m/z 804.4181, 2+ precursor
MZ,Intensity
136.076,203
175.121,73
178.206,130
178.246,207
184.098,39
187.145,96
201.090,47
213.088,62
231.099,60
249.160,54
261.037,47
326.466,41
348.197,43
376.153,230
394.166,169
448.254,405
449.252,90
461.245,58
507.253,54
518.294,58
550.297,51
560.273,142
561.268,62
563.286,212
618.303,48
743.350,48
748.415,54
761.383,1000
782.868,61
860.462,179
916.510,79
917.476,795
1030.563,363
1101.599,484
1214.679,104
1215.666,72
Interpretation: ETYIALGVPTN[Deamidated]SSVR
Match probability: 99%
PTMs: deamidation on N11
Elemental formula: C70H114N18O25
Calculated monoisotopic mass: 1606.8203 Da
Share of listed intensity explained: 77%
Bond coverage: 10 of 14
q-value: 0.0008
Fragment matches: 761.383 [y7], 917.476 [y9], 1101.599 [y11], 448.254 [y4], 1030.563 [y10], 376.153 [b3-H2O], 563.286 [y5], 136.076 [Y immonium], 860.462 [y8], 394.166 [b3], 560.273 [b5-H2O], 1214.679 [y12], 175.121 [y1], 213.088 [b2-H2O], 231.099 [b2], 507.253 [b4], 348.197 [int. YIA]

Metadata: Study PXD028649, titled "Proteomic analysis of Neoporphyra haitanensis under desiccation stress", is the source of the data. The biological material was derived from Pyropia haitanensis. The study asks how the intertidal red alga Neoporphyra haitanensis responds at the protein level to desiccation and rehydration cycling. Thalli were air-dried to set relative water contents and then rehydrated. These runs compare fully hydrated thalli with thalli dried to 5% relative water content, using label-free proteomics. Recorded for this sample: material: thalli; treatment: hydrated (control). Proteolysis: trypsin. Mass spectrometer Orbitrap Fusion Lumos, fragmentation HCD.